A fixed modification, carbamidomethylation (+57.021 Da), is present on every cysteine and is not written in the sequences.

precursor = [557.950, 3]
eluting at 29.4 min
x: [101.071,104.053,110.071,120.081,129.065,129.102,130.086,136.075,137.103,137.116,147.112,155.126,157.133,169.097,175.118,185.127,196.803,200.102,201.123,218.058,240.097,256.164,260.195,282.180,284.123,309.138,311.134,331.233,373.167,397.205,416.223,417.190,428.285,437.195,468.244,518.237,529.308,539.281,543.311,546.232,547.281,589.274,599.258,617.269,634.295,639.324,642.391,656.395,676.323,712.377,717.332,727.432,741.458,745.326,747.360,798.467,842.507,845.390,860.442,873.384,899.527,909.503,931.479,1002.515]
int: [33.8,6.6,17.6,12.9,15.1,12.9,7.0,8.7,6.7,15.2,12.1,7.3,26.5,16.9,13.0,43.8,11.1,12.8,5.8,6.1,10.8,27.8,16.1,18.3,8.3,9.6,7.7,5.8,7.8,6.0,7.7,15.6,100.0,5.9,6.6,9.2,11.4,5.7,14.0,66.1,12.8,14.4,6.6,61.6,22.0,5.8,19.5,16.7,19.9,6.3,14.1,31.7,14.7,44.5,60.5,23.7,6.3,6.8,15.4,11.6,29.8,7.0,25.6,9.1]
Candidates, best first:
- REMEAQQAALDPALK picked at isotope +1 - 90%
PTMs: none; Calculated monoisotopic mass: 1669.8458 Da; Backbone bonds with an ion: 12 of 14; Protein match: Homeobox protein cut-like 1 (CUX1, P39880); Position in protein: 715-729; Precursor neutral mass: 1670.828 Da (M+1 peak); Order not fixed by the main ion series: R1-M3
Fragment matches: 147.112 [y1], 260.195 [y2], 331.233 [y3], 428.285 [y4], 543.311 [y5], 656.395 [y6], 727.432 [y7], 798.467 [y8], 417.190 [b3], 546.232 [b4], 617.269 [b5], 309.138 [b5^2], 745.326 [b6], 373.167 [b6^2], 873.384 [b7], 437.195 [b7^2], 129.102 [y1-H2O], 130.086 [y1-NH3], 909.503 [y9-NH3], 599.258 [b5-H2O], 518.237 [a4], 589.274 [a5], 717.332 [a6], 845.390 [a7], 157.133 [AL-CO internal], 169.097 [PA internal], 185.127 [AL internal], 200.102 [AQ internal], 256.164 [AAL internal], 282.180 [PAL internal], 284.123 [DPA internal], 397.205 [ALDP internal], 101.071 [imm Q], 104.053 [imm M]

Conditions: Derived from Homo sapiens. Conditions of this sample: strain: HEK293; material: cells; extract: total proteome; method: SILAC labelling; fraction: 13. Digestion was done with trypsin. Fragmented by HCD.